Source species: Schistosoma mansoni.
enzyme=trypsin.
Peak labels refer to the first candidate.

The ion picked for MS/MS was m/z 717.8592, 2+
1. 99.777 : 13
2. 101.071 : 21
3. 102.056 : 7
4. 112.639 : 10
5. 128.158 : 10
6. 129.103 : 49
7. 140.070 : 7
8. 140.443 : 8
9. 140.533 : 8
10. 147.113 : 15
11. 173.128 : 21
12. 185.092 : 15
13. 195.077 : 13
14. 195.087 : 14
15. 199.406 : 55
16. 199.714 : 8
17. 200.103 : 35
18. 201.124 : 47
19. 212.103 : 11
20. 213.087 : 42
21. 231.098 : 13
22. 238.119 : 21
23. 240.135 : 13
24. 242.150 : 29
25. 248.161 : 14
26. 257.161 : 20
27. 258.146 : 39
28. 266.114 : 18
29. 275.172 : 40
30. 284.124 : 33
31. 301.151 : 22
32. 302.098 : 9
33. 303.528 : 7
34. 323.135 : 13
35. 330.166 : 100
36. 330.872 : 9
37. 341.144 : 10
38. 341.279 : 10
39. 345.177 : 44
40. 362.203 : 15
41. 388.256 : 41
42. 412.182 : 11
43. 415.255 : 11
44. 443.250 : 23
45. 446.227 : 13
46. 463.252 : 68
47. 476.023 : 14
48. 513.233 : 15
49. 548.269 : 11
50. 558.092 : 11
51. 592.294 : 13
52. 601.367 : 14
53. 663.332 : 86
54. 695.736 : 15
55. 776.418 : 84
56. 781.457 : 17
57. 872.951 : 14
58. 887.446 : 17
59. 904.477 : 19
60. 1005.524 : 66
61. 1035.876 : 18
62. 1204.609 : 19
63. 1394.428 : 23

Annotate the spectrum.
663.332: y6; 776.418: y7; 463.252: y4; 1005.524: y9; 129.103: y1-H2O; 345.177: y3-NH3; 213.087: b2-H2O; 284.124: b3-H2O; 301.151: int. TAQ; 101.071: Q immonium; 904.477: y8; 1204.609: y11; 887.446: y8-NH3; 362.203: y3; 147.113: y1; 513.233: b5-H2O; 248.161: y2; 446.227: y4-NH3; 592.294: y5; 231.098: b2; 412.182: b4-H2O; 102.056: a1

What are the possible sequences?
#1 ETAQTQLAETNTK | 0.99

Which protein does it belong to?
Tropomyosin-2 (P42638), residues 58 to 70; it is shared, with other genes numbering 3.